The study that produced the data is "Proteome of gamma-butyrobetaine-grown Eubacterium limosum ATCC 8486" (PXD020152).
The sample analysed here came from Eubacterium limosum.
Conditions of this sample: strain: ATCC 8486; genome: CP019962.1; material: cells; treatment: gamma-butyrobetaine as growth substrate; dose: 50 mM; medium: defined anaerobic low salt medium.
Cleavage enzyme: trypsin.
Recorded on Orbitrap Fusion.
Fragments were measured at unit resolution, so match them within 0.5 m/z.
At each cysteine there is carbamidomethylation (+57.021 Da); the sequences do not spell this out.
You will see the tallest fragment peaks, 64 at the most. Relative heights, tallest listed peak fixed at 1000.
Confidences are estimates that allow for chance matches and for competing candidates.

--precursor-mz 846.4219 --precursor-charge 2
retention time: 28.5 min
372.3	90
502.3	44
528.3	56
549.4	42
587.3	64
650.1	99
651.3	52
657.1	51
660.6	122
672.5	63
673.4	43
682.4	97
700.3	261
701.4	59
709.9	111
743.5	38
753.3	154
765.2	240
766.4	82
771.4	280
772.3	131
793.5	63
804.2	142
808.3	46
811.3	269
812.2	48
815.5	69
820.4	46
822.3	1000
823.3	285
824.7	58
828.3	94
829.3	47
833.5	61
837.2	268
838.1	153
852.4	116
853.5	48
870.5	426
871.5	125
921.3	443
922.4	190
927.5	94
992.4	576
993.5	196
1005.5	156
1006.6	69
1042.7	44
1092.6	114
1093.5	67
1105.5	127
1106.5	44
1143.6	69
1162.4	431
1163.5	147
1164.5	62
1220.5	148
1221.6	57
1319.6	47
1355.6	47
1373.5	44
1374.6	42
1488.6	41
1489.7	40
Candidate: VTDTLGLAVGDTTEDGK
Chance of being right: 99%
Competing matches: nothing close
Modified residues: none; Calculated monoisotopic mass: 1690.8261 Da; Bond coverage: 9 of 16; Measured neutral mass: 1690.829 Da; Order not shown by the fragments: V1-L5, D11-T12, T13-E14, G16-K17
What each peak is: 502.3 [a5]; 549.4 [y5]; 587.3 [b6]; 672.5 [a7]; 682.4 [b7-H2O]; 700.3 [b7]; 701.4 [b7 isotope]; 753.3 [b8-H2O]; 765.2 [y7]; 766.4 [y7 isotope]; 771.4 [b8]; 772.3 [b8 isotope]; 804.2 [y8-H2O]; 822.3 [y8]; 823.3 [y8 isotope]; 837.2 [precursor-H2O 2+]; 852.4 [b9-H2O]; 853.5 [b9-H2O isotope]; 870.5 [b9]; 871.5 [b9 isotope]; 921.3 [y9]; 922.4 [y9 isotope]; 927.5 [b10]; 992.4 [y10]; 993.5 [y10 isotope]; 1105.5 [y11]; 1106.5 [y11 isotope]; 1143.6 [b12]; 1162.4 [y12]; 1163.5 [y12 isotope]; 1355.6 [b14-H2O]; 1373.5 [b14]; 1374.6 [b14 isotope]; 1488.6 [b15]; 1489.7 [b15 isotope]